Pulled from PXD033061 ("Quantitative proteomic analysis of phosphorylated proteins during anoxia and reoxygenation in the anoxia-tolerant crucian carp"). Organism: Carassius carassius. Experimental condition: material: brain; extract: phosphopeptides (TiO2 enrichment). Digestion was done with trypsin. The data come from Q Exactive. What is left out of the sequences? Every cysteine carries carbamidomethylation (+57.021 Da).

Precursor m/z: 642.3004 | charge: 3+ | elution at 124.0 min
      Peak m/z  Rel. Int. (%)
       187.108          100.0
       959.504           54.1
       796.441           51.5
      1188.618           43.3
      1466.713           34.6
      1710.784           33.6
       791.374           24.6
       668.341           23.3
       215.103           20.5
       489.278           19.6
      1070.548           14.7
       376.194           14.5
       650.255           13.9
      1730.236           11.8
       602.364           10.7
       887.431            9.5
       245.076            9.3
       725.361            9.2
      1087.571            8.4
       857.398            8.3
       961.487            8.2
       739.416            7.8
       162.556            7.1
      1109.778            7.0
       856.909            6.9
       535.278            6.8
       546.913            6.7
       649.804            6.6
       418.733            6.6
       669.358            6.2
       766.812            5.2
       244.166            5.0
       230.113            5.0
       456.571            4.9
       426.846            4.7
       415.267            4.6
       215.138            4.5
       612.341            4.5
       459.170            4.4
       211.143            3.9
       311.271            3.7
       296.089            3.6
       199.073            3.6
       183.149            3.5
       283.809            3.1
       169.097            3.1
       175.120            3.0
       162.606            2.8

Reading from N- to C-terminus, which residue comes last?
R = arginine.

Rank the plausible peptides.
1. DVEDMFTQYGHIINSR, probability 99%

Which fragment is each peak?
175.120 = y1 | 376.194 = y3 | 489.278 = y4 | 602.364 = y5 | 739.416 = y6 | 796.441 = y7 | 959.504 = y8 | 1087.571 = y9 | 1188.618 = y10 | 668.341 = y11^2 | 1466.713 = y12 | 791.374 = y13^2 | 1710.784 = y14 | 215.103 = b2 | 459.170 = b4 | 1070.548 = y9-NH3 | 535.278 = y9-H2O^2 | 725.361 = y12-NH3^2 | 187.108 = a2 | 230.113 = int(TQ) | 245.076 = int(ED)

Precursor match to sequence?
Calculation gives m/z 642.3001, hence an error of +0.4 ppm.